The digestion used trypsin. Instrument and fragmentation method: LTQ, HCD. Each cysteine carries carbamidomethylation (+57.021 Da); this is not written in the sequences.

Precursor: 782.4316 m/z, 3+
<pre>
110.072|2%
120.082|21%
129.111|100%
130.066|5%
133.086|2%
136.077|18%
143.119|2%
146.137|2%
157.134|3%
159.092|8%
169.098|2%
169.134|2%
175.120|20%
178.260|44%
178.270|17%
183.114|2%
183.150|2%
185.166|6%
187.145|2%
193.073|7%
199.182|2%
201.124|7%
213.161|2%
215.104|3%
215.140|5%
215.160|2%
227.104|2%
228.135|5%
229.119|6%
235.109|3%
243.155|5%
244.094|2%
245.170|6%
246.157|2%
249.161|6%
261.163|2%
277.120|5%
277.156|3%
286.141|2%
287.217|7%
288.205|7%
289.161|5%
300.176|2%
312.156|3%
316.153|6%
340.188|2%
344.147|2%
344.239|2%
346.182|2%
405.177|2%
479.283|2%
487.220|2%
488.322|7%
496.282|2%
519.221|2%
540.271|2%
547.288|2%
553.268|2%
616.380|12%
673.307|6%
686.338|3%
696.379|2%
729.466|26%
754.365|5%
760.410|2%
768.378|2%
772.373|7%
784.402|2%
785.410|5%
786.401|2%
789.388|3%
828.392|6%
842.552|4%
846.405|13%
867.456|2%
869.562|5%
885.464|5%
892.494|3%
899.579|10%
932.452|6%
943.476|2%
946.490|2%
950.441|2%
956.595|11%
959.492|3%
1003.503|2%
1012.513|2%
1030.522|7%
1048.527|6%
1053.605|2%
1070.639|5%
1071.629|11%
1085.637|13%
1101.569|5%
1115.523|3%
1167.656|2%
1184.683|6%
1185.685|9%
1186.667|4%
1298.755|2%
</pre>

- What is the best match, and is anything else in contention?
  VDTLDEVIYLNNGGILQTVLR [confident, 99%]

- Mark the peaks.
  immonium Y	136.077
y1+	175.120
b2+	215.104
int GGI	228.135
y2+	288.205
b3+	316.153
int DEV	344.147
y4+	488.322
y5+	616.380
b6+	673.307
y6+	729.466
b7-H2O+	754.365
b7+	772.373
y7+	842.552
b8-H2O+	867.456
b8+	885.464
y8+	899.579
y9+	956.595
b9-H2O+	1030.522
b9+	1048.527
y10-NH3+	1053.605
y10+	1070.639
y11-NH3+	1167.656
y11+	1184.683